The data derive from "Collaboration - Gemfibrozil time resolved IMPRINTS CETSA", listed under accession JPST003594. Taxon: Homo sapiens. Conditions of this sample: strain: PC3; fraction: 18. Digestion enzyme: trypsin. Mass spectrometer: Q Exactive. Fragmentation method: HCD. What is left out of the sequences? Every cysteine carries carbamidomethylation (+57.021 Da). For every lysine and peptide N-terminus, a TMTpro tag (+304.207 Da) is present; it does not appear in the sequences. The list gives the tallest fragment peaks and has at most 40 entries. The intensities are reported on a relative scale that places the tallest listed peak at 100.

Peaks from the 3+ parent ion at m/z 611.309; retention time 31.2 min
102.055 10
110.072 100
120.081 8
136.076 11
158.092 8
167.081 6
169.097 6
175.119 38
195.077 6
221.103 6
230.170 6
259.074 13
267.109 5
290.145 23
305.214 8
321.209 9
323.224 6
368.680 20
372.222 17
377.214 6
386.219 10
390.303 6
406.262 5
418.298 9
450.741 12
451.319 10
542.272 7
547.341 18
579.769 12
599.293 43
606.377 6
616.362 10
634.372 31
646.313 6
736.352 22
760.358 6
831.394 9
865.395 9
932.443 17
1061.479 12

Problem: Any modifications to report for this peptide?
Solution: Nope.

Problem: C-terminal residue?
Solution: Arginine [R].

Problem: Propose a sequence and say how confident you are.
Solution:
* IESHETANLQDDR (0.99)

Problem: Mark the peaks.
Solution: 175.119 (y1) | 290.145 (y2) | 646.313 (y5) | 760.358 (y6) | 831.394 (y7) | 932.443 (y8) | 1061.479 (y9) | 418.298 (b1) | 547.341 (b2) | 634.372 (b3) | 386.219 (b4++) | 450.741 (b5++) | 158.092 (y1-NH3) | 616.362 (b3-H2O) | 377.214 (b4-H2O++) | 390.303 (a1) | 606.377 (a3) | 267.109 (int(HE)) | 102.055 (E immonium) | 110.072 (H immonium) | 305.214 (cleaved tag)

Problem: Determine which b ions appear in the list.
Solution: b1, b2, b3, b4 and b5.